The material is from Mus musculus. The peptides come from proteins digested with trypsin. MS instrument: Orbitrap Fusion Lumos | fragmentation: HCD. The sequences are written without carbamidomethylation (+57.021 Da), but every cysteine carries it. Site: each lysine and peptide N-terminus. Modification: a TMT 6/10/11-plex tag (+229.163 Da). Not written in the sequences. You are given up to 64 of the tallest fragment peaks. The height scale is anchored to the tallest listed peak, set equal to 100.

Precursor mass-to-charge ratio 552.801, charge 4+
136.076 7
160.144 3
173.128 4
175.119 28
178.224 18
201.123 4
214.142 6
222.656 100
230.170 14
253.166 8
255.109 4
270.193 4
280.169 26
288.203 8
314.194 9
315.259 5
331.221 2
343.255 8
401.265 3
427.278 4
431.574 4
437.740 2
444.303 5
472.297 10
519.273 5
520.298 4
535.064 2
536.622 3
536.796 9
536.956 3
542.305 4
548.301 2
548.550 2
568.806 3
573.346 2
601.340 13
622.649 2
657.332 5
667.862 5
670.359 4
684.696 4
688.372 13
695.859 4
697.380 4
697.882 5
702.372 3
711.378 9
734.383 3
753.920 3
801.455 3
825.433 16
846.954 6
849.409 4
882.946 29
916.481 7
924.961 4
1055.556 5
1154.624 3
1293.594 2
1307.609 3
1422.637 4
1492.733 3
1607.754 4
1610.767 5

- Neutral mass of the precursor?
  Computed: 2207.175 Da. Method: (m/z − 1.00728) × 4.

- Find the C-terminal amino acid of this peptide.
  Arginine [R].

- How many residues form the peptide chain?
  The peptide is 16 residues long.

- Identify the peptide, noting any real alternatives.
  IEESIDRVYSLDDIRR - 99%

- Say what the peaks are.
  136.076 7 imm Y
160.144 3 ?
173.128 4 internal-SI-CO
175.119 28 y1
178.224 18 ?
201.123 4 internal-SI
214.142 6 y3-NH3²⁺
222.656 100 y3²⁺
230.170 14 tag ion
253.166 8 ?
255.109 4 ?
270.193 4 internal-IR
280.169 26 y4²⁺
288.203 8 ?
314.194 9 y2-NH3
315.259 5 a1
331.221 2 y2
343.255 8 b1
401.265 3 ?
427.278 4 y3-NH3
431.574 4 y10³⁺
437.740 2 y7²⁺
444.303 5 y3
472.297 10 b2
519.273 5 y8²⁺
520.298 4 ?
535.064 2 ?
536.622 3 y13³⁺
536.796 9 b7²⁺
536.956 3 y13³⁺ 13C
542.305 4 y4-NH3
548.301 2 prec-H2O⁴⁺
548.550 2 prec-NH3⁴⁺
568.806 3 y9²⁺
573.346 2 a3
601.340 13 b3
622.649 2 y15³⁺
657.332 5 y5-NH3
667.862 5 b9²⁺
670.359 4 b4-H2O
684.696 4 ?
688.372 13 b4
695.859 4 y11-NH3²⁺
697.380 4 ?
697.882 5 ?
702.372 3 b10-H2O²⁺
711.378 9 b10²⁺
734.383 3 ?
753.920 3 ?
801.455 3 b5
825.433 16 b12²⁺
846.954 6 ?
849.409 4 ?
882.946 29 b13²⁺
916.481 7 b6
924.961 4 y15-NH3²⁺
1055.556 5 b7-NH3
1154.624 3 b8-NH3
1293.594 2 ?
1307.609 3 ?
1422.637 4 ?
1492.733 3 ?
1607.754 4 ?
1610.767 5 ?

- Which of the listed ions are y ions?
  y1, y2, y3, y4, y7, y8, y9, y10, y13 and y15.

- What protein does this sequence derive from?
  DNA replication licensing factor MCM6 (Mcm6, P97311), residues 559 to 574.

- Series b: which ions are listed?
  b1, b2, b3, b4, b5, b6, b7, b9, b10, b12 and b13.

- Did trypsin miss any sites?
  The sequence shows 2: after R7 and R15.